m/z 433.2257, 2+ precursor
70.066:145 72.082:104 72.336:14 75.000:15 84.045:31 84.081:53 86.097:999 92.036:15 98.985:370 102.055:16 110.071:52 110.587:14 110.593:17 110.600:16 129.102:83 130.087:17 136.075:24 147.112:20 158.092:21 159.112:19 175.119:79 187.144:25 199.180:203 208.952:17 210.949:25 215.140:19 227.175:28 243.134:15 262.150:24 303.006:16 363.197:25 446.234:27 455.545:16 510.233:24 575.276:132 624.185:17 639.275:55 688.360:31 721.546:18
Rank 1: LLEM[Oxidation]TSR (prob. 99%)
Modifications: oxidation on M4 | Formula: C35H64N10O13S | Calculated mass: 864.4375 Da | Precursor mass error: -0.8 ppm | Backbone bonds with an ion: 5 of 6 | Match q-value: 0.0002 | Observed mass: 864.437 Da | Stretches of unproven order: none
Peak annotations: 175.119 y1; 262.150 y2; 363.197 y3; 510.233 y4; 639.275 y5; 227.175 b2; 158.092 y1-NH3; 446.234 y4-CH4SO; 575.276 y5-CH4SO; 688.360 y6-CH4SO; 199.180 a2; 215.140 internal LE-CO; 243.134 internal LE; 84.045 E-H2O immonium; 86.097 L/I immonium; 102.055 E immonium

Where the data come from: Source species: Homo sapiens. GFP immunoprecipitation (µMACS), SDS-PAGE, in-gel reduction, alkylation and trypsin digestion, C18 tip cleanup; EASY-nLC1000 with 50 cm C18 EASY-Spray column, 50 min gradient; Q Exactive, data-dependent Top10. Sample conditions: strain: Flp-In T-REx HEK293; material: cell lysate; genotype: stable expression of EGFP-CALCOCO1; treatment: bait: EGFP-CALCOCO1; extract: GFP immunoprecipitate. Digestion: trypsin. Acquisition details: instrument Q Exactive, fragmentation HCD.